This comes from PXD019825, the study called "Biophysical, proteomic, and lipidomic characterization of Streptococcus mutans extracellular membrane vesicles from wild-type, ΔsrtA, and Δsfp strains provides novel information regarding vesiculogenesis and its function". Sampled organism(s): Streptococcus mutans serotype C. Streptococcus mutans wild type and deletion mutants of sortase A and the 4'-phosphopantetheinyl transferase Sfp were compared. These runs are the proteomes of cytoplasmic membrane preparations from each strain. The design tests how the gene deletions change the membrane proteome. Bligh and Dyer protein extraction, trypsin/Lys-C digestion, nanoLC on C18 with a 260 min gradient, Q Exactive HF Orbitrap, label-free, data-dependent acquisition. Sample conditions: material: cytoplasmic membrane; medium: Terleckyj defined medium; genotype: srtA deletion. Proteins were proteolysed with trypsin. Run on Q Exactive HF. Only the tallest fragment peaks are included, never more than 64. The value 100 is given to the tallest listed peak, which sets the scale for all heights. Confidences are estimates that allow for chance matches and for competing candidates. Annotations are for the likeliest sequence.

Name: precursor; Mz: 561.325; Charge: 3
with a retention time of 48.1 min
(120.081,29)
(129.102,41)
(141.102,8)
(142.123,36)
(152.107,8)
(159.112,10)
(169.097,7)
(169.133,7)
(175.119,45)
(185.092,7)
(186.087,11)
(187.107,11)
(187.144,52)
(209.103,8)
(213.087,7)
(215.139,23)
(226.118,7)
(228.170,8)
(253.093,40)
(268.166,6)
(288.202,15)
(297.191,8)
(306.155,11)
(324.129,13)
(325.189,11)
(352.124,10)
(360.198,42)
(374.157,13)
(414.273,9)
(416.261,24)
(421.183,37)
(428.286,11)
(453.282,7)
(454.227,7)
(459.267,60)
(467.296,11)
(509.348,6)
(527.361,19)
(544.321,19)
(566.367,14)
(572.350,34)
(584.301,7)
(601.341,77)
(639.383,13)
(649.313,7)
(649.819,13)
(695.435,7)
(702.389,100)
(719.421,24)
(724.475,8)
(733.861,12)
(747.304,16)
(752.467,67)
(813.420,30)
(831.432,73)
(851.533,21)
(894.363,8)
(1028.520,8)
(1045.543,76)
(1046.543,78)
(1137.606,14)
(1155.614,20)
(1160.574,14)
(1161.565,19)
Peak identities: 175.119 [y1] | 288.202 [y2] | 416.261 [y3] | 544.321 [y4] | 601.341 [y5] | 702.389 [y6] | 831.432 [y7] | 1155.614 [y11] | 187.107 [b2] | 414.273 [b4] | 752.467 [b8] | 851.533 [b9] | 813.420 [y7-18] | 1137.606 [y11-18] | 169.097 [b2-18] | 268.166 [b3-18] | 509.348 [b5-18] | 159.112 [a2] | 724.475 [a8] | 226.118 [int. PAG] | 325.189 [int. PAGV] | 428.286 [int. SVKI] | 454.227 [int. PAGVE]
Shortlist: {"VSVKIPAGVETGQQIR": "very strong"}
Elemental formula: C73H128N22O23 | Calculated monoisotopic mass: 1680.9523 Da | Matched intensity: 41% | Bond coverage: 11 of 15 | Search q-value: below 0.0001 | Protein: Chaperone protein DnaJ (dnaJ, Q8DWH2) | Neutral mass: 1680.953 Da | Order not fixed by the main ion series: V1-S2, V3-K4, P6-G8